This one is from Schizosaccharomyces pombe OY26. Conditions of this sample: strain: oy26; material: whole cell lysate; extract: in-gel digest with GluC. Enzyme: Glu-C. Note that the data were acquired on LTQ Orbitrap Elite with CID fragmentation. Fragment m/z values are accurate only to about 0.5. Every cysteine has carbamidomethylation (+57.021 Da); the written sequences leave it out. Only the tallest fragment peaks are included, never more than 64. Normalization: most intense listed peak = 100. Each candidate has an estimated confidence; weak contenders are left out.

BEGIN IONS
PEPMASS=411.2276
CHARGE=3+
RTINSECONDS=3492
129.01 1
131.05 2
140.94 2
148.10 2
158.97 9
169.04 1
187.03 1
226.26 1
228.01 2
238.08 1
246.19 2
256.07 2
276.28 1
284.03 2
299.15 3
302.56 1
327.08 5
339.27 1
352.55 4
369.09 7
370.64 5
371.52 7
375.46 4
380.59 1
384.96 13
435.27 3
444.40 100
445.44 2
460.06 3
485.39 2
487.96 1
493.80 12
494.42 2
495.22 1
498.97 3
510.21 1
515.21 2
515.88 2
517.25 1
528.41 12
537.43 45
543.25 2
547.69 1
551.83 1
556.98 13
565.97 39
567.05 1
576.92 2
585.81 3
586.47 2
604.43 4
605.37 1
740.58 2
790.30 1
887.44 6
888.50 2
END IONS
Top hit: TGSVPWSKIKE, probability 99%
Mods: none | Elemental formula: C56H90N14O17 | Precursor mass error: +0.1 ppm | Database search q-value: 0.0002 | Protein: V-type proton ATPase catalytic subunit A (vma1, P31406) | Position in protein: 565-575 | Protein's organism: Schizosaccharomyces pombe | Measured neutral mass: 1230.661 Da | Order taken from the database: P5-W6, S7-K10
Ion assignments: 148.10 y1 +E, 604.43 y5, 887.44 y7 +PW, 444.40 y7 2+, 493.80 y8 2+ +V, 537.43 y9 2+ +S, 565.97 y10 2+ +G, 435.27 y7-H2O 2+, 528.41 y9-H2O 2+, 556.98 y10-H2O 2+, 228.01 b3-H2O, 327.08 b4-H2O, 605.37 y5 isotope, 888.50 y7 isotope